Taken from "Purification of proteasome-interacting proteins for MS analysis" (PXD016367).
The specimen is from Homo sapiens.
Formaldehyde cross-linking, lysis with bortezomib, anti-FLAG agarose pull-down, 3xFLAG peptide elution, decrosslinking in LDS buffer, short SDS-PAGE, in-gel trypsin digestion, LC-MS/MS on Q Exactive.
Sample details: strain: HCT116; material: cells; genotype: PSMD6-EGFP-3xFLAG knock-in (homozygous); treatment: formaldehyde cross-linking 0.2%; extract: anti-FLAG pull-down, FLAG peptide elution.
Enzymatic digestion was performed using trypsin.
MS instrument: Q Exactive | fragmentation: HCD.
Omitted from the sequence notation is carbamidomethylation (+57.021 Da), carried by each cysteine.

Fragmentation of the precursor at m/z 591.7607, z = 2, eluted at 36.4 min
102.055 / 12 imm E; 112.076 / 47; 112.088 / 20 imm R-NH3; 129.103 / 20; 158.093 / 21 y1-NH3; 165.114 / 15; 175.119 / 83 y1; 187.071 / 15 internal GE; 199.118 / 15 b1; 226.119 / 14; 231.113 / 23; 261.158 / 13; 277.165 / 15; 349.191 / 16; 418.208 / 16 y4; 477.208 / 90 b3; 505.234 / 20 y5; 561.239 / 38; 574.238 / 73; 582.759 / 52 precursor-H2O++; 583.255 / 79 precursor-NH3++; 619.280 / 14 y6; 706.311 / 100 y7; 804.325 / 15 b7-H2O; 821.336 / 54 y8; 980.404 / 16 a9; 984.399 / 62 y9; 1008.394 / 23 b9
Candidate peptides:
1) (+42.01)-RYDSNSGGER 0.90
Chemical formula: C46H71N17O20 | Precursor error: +0.6 ppm | Backbone bonds with an ion: 7 of 9 | Source protein: 26S proteasome regulatory subunit 4 (PSMC1, P62191) | Residues: 294-303 | Protein's organism: Homo sapiens | Precursor neutral mass: 1181.507 Da